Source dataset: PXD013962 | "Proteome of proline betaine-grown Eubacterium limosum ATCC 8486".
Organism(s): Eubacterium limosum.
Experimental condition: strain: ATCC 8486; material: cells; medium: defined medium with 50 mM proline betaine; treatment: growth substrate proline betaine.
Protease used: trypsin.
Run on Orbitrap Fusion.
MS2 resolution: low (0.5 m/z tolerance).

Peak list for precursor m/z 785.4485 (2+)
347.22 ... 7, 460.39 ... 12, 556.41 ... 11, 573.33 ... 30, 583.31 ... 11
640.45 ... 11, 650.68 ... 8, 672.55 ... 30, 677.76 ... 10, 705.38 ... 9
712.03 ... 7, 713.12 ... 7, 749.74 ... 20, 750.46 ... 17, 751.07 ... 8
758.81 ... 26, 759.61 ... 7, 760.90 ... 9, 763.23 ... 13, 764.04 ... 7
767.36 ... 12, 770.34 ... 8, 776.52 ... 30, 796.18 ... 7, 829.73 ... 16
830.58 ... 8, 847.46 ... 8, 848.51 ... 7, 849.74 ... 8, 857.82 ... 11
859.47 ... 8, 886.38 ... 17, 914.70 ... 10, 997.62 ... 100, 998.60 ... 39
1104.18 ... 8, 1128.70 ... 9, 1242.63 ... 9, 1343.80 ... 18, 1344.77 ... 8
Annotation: y(3) 347.22, y(4) 460.39, b(5)-17 556.41, b(5) 573.33, y(6) or y(12)^2 672.55, precursor-18^2 776.52, y(9) 997.62, y(9) iso1 998.60, y(10) 1128.70, y(11) 1242.63, y(12) 1343.80, y(12) iso1 1344.77
Best match: LITNMPIDIVLAEK (firm)
Modified residues: none
Molecular formula: C71H124N16O21S
Precursor mass error: -1.5 ppm
Share of listed intensity explained: 50%
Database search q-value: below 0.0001
Neutral mass: 1568.882 Da